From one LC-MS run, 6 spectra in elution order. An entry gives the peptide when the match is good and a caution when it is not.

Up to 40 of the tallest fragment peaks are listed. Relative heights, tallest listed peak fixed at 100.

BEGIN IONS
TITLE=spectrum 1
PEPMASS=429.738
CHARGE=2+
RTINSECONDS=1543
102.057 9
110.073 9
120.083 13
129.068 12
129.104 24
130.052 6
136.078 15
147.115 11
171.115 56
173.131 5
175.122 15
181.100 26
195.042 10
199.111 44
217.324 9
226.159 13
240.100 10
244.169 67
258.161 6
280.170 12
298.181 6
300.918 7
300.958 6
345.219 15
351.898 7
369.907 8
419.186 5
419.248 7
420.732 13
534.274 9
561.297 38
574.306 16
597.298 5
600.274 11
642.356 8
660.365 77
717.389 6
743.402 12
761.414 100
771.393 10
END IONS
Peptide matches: unknown

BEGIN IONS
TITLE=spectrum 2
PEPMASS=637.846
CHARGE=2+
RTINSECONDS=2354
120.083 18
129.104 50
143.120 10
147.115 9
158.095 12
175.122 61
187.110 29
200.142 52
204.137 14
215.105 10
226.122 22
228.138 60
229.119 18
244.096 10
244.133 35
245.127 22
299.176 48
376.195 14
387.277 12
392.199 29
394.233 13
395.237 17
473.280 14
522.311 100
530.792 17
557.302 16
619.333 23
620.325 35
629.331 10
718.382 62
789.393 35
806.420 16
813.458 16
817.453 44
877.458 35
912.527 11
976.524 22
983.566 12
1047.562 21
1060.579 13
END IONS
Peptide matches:
#1 DVDKVSEDVLR (90%)
Fragment assignments:
158.095 → y1-NH3
175.122 → y1
187.110 → a2
215.105 → b2
387.277 → y3
473.280 → y8(2+)
530.792 → y9(2+)
557.302 → b5
629.331 → precursor-NH3(2+)
718.382 → y6
817.453 → y7
1060.579 → y9
Probably mixed in: NLAVASTM(ox)GPGLK/2 at m/z 637.85, with y1 147.115, b2 228.138, b3 299.176, y8 806.420, y9 877.458, y10 976.524, y11 1047.562

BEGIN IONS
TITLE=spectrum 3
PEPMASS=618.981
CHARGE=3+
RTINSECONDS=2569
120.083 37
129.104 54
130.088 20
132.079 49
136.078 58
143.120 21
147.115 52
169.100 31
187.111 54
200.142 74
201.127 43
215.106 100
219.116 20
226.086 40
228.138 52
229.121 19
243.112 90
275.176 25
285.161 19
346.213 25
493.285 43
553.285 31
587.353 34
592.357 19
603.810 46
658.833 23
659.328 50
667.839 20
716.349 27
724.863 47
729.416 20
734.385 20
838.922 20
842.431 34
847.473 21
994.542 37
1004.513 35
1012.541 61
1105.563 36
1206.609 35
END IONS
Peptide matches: no peptide assigned

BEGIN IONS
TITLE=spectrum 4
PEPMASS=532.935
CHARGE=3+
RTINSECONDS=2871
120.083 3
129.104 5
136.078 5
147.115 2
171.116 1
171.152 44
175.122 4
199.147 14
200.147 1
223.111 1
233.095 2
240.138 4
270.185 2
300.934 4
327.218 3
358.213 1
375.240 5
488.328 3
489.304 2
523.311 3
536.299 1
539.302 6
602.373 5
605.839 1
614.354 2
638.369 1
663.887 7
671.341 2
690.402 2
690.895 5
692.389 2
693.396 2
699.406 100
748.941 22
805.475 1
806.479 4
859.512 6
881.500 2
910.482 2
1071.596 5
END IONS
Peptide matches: none found

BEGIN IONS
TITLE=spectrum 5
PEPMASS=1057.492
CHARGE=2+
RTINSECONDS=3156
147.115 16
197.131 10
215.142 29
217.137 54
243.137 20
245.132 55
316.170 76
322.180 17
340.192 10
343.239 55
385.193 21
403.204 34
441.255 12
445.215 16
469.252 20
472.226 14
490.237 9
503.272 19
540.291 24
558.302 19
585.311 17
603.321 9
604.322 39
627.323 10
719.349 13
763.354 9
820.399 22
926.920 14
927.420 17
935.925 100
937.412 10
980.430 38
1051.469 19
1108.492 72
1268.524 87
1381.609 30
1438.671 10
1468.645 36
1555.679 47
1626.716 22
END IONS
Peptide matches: no confident match

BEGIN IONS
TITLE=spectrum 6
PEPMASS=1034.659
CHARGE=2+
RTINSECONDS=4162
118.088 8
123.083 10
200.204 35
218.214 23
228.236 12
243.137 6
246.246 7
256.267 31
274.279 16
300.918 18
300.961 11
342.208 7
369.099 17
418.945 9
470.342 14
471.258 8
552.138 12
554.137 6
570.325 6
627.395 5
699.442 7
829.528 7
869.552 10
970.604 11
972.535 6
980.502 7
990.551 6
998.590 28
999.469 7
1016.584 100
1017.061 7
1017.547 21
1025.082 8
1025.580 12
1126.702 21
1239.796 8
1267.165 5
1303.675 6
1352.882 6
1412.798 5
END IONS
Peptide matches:
#1 AFITVLALLGVTGLTQPLLK (90%)
Fragment assignments:
470.342 → y4
627.395 → b6-H2O
699.442 → y6
829.528 → b8
869.552 → y8
970.604 → y9
1126.702 → y11
1239.796 → y12
1352.882 → y13

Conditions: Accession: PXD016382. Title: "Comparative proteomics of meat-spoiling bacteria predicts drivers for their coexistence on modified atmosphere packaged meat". Sample conditions: material: bacterial cells; medium: meat simulation medium; time: exponential growth phase. The sample was digested using trypsin. The spectra come from Q Exactive HF-X, and fragmentation was by HCD.